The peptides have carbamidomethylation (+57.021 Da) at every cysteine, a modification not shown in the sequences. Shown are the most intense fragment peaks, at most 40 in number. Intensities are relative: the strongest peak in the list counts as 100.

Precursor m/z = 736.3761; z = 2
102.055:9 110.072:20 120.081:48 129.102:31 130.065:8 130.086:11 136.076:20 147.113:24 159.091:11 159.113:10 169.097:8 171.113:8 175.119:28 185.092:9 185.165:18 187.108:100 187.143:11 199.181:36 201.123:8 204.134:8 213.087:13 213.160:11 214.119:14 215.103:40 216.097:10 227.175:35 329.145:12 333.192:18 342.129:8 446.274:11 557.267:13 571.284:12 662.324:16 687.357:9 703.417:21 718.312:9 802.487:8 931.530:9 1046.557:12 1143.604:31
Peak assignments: 147.113 = y1 +K; 333.192 = y2 +W; 446.274 = y3 +I; 703.417 = y6 +ASV; 802.487 = y7 +V; 931.530 = y8 +E; 1046.557 = y9 +D; 1143.604 = y10 +P; 215.103 = b2 +DV; 329.145 = b3 +N; 129.102 = y1-H2O; 130.086 = y1-NH3; 187.108 = a2; 171.113 = int(VA); 185.092 = int(PD-CO); 185.165 = int(VI-CO); 213.087 = int(PD); 213.160 = int(VI); 214.119 = int(VN); 342.129 = int(PDE); 102.055 = immonium E; 159.091 = immonium W
Suggested sequence: DVNPDEVASVIWK (prob. 0.99)
Formula: C66H102N16O22; Mass error: +1.5 ppm; Explained intensity: 58%; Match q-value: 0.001; Source protein: Apolipoprotein A-IV (APOA4, A0A674GTH7); Protein positions: 21-33; Organism: Taeniopygia guttata; Residues whose order the peaks leave open: D1-V2, A8-V10

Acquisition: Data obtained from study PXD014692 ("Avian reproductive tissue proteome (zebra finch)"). Species: Taeniopygia guttata. The study characterises the germline-restricted chromosome (GRC) of the zebra finch and tests whether GRC-linked gene paralogs are translated. Testes from seven males and ovaries from two females were analysed by gel-fractionated shotgun proteomics, searching for peptides specific to GRC-linked versus autosomal paralogs. Conditions of this sample: run type: fraction series; extract: RIPA buffer protein extract, SDS-PAGE in-gel tryptic digest. Digestion: trypsin. Instrument = Q Exactive; fragmentation = HCD.